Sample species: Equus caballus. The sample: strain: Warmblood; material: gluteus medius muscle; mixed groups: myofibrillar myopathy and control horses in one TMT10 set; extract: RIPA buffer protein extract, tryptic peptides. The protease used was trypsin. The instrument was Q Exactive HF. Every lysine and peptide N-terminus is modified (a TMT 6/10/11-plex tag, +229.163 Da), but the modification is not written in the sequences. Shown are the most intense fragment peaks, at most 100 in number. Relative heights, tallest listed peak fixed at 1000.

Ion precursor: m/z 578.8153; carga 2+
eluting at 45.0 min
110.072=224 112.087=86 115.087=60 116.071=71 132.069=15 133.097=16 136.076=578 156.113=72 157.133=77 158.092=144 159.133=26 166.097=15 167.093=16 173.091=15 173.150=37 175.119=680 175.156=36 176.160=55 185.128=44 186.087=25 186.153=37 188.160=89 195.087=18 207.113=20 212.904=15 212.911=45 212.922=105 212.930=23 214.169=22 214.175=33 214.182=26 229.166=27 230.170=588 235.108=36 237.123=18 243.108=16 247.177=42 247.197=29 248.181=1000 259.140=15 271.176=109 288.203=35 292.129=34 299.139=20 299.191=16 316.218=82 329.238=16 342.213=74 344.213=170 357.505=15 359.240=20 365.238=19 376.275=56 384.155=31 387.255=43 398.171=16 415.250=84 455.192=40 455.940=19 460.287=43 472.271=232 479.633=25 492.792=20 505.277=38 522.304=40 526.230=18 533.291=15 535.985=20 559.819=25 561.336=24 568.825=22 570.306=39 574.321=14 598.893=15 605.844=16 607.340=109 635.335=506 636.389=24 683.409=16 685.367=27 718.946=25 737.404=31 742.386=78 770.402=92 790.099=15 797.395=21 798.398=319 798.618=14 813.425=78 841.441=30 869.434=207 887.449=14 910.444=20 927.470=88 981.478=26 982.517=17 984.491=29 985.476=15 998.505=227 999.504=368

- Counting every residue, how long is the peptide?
  It contains 8 residues.

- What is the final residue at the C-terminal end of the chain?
  It is arginine (R).

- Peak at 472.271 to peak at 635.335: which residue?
  The step is 163.064; tyrosine (Y) has residue mass 163.063 and matches it.

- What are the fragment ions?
  112.087  imm. R-NH3
136.076  imm. Y
157.133  internal AL-CO
158.092  y1-NH3
175.119  y1
185.128  internal AL
207.113  internal YA-CO
230.170  cleaved tag
235.108  internal YA
271.176  y2-NH3
288.203  y2
292.129  internal AGY
316.218  a1
342.213  y3-NH3
344.213  b1
359.240  y3
384.155  internal GYY
387.255  a2
398.171  internal YYA
415.250  b2
455.192  internal AGYY
472.271  b3
505.277  y4-NH3
522.304  y4
570.306  precursor-NH3++
607.340  a4
635.335  b4
685.367  y5
742.386  y6
770.402  a5
798.398  b5
813.425  y7
841.441  a6
869.434  b6
982.517  b7

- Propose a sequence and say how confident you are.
    NAGYYALR (99%)

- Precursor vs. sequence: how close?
  Using the theoretical m/z of 578.8193, one obtains an error of -6.8 ppm.

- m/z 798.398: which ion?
  The annotation at m/z 798.398 is b5, which stands for the first 5 residues (NAGYY), charge 1+.

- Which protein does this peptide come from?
  Pyruvate dehydrogenase phosphatase regulatory subunit, mitochondrial (PDPR, F6YND8), residues 703 to 710.